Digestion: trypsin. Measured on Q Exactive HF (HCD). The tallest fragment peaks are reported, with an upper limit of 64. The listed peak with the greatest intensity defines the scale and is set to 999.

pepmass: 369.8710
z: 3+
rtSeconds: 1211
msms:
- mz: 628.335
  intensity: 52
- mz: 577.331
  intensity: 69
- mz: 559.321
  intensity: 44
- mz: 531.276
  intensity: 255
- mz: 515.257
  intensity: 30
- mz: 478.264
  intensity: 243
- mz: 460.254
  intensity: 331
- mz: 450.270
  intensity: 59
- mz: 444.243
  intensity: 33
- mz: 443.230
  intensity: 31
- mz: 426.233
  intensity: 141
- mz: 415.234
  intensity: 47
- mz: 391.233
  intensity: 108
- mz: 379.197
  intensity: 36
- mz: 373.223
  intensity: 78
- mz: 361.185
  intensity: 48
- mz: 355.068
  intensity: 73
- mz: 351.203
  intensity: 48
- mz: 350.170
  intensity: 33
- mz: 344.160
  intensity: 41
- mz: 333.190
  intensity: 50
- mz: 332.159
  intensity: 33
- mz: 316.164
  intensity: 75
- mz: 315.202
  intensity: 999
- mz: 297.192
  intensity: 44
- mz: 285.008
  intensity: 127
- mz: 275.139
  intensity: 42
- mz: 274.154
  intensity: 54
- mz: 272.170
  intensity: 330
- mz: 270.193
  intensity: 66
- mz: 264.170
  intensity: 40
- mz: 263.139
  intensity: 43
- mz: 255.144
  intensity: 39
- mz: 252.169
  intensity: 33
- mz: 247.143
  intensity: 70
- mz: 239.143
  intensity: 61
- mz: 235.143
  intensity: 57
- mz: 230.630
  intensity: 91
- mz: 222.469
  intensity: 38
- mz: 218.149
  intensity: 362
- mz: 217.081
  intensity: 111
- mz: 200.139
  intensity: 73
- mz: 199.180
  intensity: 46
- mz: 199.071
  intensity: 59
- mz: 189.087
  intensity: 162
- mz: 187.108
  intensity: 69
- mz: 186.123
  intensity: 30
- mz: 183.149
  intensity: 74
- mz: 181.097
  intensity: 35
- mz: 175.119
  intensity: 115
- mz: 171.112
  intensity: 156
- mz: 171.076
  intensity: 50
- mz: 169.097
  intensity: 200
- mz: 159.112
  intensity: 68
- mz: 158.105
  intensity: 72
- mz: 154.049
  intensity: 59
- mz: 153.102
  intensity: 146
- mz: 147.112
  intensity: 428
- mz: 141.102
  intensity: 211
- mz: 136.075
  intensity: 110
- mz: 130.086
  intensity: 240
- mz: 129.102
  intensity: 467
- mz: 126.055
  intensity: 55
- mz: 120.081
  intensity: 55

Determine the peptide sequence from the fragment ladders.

At charge 3+, a precursor m/z of 369.8710 gives a neutral mass of 1106.591 Da.

The y series is read from the C-terminus and starts from water plus a proton (19.018):
y1 147.112: +128.094 = K
y2 218.149: +71.037 = A
y3 315.202: +97.053 = P
y4 444.243: +129.041 = E
y5 531.276: +87.033 = S
The whole peptide (MH+) lies 576.32 above the last y ion, matching a gap (residues unknown)

In the b series, reading runs from the N-terminus and begins at a proton (1.007):
b ion 391.233: +390.226 = a gap (residues unknown)
b ion 478.264: +87.031 = S
b ion 577.331: +99.067 = V

Result: [390.226]SVSEPAK, incomplete where a mass is shown.

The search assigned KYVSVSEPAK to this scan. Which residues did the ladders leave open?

Gap 390.226 -> KYV (390.227)
Peptide mass: 1106.597 Da (calculated).

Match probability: 0.99
Assigned peaks:
y1-H2O	129.102
y1-NH3	130.086
immonium Y	136.075
PA-CO internal	141.102
y1	147.112
y3++	158.105
VS-CO internal	159.112
PA internal	169.097
VS internal	187.108
SE-CO internal	189.087
SE-H2O internal	199.071
y2-H2O	200.139
SE internal	217.081
y2	218.149
b4-H2O++	230.630
YV-CO internal	235.143
YV internal	263.139
a2	264.170
b2-H2O	274.154
b2-NH3	275.139
y3-H2O	297.192
y3	315.202
YVS-H2O internal	332.159
YVS internal	350.170
b3-H2O	373.223
b3	391.233
y4-H2O	426.233
y4	444.243
a4	450.270
b4-H2O	460.254
b4	478.264
y5	531.276
b5-H2O	559.321
b5	577.331